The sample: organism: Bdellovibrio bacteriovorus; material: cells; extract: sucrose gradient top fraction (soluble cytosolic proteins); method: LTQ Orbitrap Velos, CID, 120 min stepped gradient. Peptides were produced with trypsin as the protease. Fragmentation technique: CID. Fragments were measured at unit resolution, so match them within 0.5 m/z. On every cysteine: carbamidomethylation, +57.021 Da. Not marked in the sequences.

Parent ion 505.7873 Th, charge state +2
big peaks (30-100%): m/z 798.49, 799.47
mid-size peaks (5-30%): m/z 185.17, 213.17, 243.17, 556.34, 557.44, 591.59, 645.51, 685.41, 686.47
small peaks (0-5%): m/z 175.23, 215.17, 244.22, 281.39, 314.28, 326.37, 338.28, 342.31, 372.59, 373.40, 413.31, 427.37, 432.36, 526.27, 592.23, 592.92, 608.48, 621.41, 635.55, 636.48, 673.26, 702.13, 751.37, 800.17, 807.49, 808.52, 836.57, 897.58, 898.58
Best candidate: IVLEAFYR, 70% / IVIEAFYR, 25%
The sequence fits with Ile and with Leu.
Measured neutral mass: 1009.560 Da
Fragment matches (first sequence): y1 (175.23), a2 (185.17), b2 (213.17), b3 (326.37), y2 (338.28), a4 (427.37), y4 (556.34), y4+i (557.44), a6 (645.51), y5 (685.41), y5+i (686.47), y6 (798.49), y6+i (799.47), b7 (836.57), y7 (897.58), y7+i (898.58)